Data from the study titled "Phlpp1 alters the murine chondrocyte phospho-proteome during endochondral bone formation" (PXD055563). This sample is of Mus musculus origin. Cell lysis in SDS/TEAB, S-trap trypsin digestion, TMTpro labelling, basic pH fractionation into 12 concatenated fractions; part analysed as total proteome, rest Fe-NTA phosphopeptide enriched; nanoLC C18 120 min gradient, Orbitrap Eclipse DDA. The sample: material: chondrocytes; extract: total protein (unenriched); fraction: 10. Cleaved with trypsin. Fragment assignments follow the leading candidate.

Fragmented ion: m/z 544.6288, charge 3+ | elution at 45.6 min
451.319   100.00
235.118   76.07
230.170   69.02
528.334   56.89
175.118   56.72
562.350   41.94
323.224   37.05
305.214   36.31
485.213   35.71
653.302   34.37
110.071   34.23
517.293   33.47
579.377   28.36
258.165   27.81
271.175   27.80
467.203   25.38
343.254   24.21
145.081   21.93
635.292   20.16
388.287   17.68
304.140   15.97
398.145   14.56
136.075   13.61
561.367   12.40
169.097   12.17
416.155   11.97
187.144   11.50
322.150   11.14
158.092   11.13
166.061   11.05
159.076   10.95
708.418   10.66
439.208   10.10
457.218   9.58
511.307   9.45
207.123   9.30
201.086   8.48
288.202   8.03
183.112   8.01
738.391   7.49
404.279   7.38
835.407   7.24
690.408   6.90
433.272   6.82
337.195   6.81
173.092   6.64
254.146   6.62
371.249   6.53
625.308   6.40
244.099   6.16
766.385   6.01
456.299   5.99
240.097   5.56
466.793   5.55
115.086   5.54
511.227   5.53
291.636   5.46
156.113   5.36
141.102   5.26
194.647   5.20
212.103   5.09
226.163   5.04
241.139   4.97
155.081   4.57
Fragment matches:
  451.319 y1
  226.163 y1++
  579.377 y2
  708.418 y3
  235.118 b2
  322.150 b3
  485.213 b4
  291.636 b5++
  653.302 b6
  766.385 b7
  561.367 y2-H2O
  562.350 y2-NH3
  690.408 y3-H2O
  517.293 y7-NH3++
  304.140 b3-H2O
  467.203 b4-H2O
  635.292 b6-H2O
  835.407 b8-H2O
  207.123 a2
  457.218 a4
  625.308 a6
  738.391 a7
  141.102 int PA-CO
  159.076 int SA
  169.097 int PA
  173.092 int AE-CO
  201.086 int AE
  110.071 H immonium
  136.075 Y immonium
  305.214 cleaved tag
Likeliest peptide: PHSYPALSAEQK[+304.2071] (very strong)
Formula: C67[13C]7H115N17[15N]2O22
Explained intensity: 55%
Bond coverage: 9 of 11
Protein: Fructose-bisphosphate aldolase C (Aldoc, P05063)
Taxon: Mus musculus
Precursor neutral mass: 1630.865 Da
Order not fixed by the main ion series: P1-H2, S8-A9